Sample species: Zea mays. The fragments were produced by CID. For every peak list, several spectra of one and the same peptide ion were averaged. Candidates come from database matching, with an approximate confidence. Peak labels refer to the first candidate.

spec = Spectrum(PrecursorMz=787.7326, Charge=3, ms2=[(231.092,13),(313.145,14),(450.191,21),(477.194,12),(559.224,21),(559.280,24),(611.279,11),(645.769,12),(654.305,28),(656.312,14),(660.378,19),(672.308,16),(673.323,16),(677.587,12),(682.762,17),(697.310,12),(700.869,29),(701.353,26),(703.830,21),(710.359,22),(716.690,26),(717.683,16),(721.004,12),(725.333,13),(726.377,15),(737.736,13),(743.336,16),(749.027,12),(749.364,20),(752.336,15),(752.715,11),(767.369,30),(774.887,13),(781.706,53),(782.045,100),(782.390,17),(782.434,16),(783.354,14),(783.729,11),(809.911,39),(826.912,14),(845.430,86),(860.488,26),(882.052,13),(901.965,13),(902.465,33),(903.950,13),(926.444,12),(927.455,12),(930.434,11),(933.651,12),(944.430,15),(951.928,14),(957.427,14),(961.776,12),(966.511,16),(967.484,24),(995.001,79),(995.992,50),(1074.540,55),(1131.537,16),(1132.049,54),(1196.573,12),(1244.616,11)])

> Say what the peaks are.
y5 = 660.378 | y7 = 860.488 | y11 = 1244.616 | y12++ = 700.869 | y14++ = 809.911 | y15++ = 845.430 | y16++ = 901.965 | y17++ = 966.511 | y18++ = 995.001 | y21++ = 1131.537 | b6 = 559.224 | b7 = 672.308 | b8 = 743.336 | b11++ = 559.280 | b18++ = 944.430 | b7-H2O = 654.305 | b8-H2O = 725.333 | b12-H2O = 1196.573 | b13-H2O++ = 656.312 | p-H2O+++ = 781.706 | p-NH3+++ = 782.045 | p-NH3+++ isotope = 782.390

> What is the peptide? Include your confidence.
1. VDGTGEIAAFRPDGDSLWVTVR	99%

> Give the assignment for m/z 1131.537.
The ion at m/z 1131.537 is y21++, corresponding to the last 21 residues (DGTGEIAAFRPDGDSLWVTVR), charge 2+.

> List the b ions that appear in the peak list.
b6, b7, b8, b11 and b18.

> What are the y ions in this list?
y5, y7, y11, y12, y14, y15, y16, y17, y18 and y21.